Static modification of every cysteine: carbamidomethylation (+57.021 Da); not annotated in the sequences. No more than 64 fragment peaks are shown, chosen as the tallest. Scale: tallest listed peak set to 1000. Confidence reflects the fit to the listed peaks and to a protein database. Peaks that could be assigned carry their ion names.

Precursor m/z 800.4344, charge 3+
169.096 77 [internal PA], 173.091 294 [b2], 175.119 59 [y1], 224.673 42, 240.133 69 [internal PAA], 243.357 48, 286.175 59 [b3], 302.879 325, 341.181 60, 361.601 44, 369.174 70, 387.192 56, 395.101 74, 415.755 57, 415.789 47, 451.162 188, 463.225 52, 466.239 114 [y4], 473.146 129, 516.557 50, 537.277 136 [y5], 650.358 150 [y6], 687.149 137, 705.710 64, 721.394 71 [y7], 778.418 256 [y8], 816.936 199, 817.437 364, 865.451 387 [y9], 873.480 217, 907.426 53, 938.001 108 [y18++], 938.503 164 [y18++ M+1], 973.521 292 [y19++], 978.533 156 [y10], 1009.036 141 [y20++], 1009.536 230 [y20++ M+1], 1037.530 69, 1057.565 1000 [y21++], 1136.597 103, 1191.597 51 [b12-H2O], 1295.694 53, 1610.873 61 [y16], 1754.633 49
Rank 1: TALPAAELGLYSLVLSGALAYAGR plus a sodium ion in place of a proton (+21.982 Da), site not determined [very likely]

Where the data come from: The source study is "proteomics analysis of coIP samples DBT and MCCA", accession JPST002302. The sample comes from Mus musculus. Sample conditions: treatment: anti-MCCA antibody pull-down. The protease here was trypsin. The mass spectrometer used was Q Exactive, with HCD as the fragmentation method.